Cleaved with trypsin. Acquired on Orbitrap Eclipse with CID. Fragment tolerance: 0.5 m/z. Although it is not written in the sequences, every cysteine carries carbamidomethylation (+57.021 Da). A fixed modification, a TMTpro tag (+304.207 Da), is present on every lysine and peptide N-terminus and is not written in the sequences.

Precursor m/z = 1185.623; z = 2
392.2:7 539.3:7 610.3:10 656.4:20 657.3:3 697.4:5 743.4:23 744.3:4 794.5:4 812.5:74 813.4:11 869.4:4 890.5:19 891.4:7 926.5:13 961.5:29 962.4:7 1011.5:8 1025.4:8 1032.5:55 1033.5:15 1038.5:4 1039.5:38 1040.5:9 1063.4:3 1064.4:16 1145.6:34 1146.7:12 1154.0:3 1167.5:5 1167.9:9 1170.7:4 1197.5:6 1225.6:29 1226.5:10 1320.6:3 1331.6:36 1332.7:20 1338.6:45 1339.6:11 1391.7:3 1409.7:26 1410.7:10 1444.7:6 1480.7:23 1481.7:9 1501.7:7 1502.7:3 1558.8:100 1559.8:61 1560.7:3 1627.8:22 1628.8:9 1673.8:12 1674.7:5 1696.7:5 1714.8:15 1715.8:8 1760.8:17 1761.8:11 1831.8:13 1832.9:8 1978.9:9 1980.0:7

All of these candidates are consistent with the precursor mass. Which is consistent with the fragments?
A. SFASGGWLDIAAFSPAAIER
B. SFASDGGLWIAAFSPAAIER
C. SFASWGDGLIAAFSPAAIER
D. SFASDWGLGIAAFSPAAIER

Option: B; peptide: SFASDGGLWIAAFSPAAIER. A count of matched b and y ions gives 21 for A, 28 for B, 21 for C and 22 for D.

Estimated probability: 99%
Assigned peaks:
| m/z | ion |
|---|---|
| 656.4 | y6 |
| 743.4 | y7 |
| 890.5 | y8 |
| 961.5 | y9 |
| 1032.5 | y10 |
| 1145.6 | y11 |
| 1331.6 | y12 |
| 1444.7 | y13 |
| 1501.7 | y14 |
| 1558.8 | y15 |
| 1673.8 | y16 |
| 1760.8 | y17 |
| 1831.8 | y18 |
| 1978.9 | y19 |
| 392.2 | b1 |
| 539.3 | b2 |
| 610.3 | b3 |
| 697.4 | b4 |
| 812.5 | b5 |
| 869.4 | b6 |
| 926.5 | b7 |
| 1039.5 | b8 |
| 1225.6 | b9 |
| 1338.6 | b10 |
| 1409.7 | b11 |
| 1480.7 | b12 |
| 1627.8 | b13 |
| 1714.8 | b14 |
| 794.5 | b5-H2O |
| 1320.6 | b10-H2O |
| 1391.7 | b11-H2O |
| 1696.7 | b14-H2O |
| 1011.5 | a8 |
| 1197.5 | a9 |
| 744.3 | y7 M+1 |
| 813.4 | b5 M+1 |
| 891.4 | y8 M+1 |
| 962.4 | y9 M+1 |
| 1033.5 | y10 M+1 |
| 1040.5 | b8 M+1 |
| 1146.7 | y11 M+1 |
| 1226.5 | b9 M+1 |
| 1332.7 | y12 M+1 |
| 1339.6 | b10 M+1 |
| 1410.7 | b11 M+1 |
| 1481.7 | b12 M+1 |
| 1502.7 | y14 M+1 |
| 1559.8 | y15 M+1 |
| 1628.8 | b13 M+1 |
| 1674.7 | y16 M+1 |
| 1715.8 | b14 M+1 |
| 1761.8 | y17 M+1 |
| 1832.9 | y18 M+1 |
| 1980.0 | y19 M+1 |